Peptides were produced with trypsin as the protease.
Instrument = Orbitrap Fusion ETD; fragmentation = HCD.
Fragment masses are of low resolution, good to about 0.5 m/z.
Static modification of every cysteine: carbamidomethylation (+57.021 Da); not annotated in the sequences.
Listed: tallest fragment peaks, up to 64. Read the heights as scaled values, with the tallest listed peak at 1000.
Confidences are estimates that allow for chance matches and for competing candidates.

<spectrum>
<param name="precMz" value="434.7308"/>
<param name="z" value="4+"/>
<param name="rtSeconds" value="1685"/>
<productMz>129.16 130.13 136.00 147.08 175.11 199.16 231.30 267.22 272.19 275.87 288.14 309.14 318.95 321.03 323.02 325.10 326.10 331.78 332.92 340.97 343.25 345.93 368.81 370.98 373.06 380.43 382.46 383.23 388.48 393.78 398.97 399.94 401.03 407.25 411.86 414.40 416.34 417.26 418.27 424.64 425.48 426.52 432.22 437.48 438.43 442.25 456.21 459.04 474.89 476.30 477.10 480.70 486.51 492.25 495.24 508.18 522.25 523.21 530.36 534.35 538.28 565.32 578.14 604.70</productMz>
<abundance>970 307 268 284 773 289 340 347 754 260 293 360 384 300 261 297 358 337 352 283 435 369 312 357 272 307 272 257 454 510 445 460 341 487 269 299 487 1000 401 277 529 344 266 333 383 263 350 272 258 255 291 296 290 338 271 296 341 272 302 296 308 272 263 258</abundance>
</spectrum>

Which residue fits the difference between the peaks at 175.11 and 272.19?
The residue matching the gap of 97.08 is proline (P), residue mass 97.05.

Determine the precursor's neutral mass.
1734.894 Da, calculated as (m/z − 1.00728) × 4.

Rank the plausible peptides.
KMAGEMVEGLRYVPR
Est. probability: 99%
Other possibilities: none

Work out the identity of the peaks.
136.00 -> imm(Y) | 175.11 -> y1 | 272.19 -> y2 | 495.24 -> y8^2+ | 534.35 -> y4

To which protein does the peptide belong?
Fractalkine (Cx3cl1, O35188), residues 369 to 383.

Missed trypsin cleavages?
Missed sites: 2, after K1 and R11.

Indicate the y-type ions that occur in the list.
y1, y2, y4 and y8.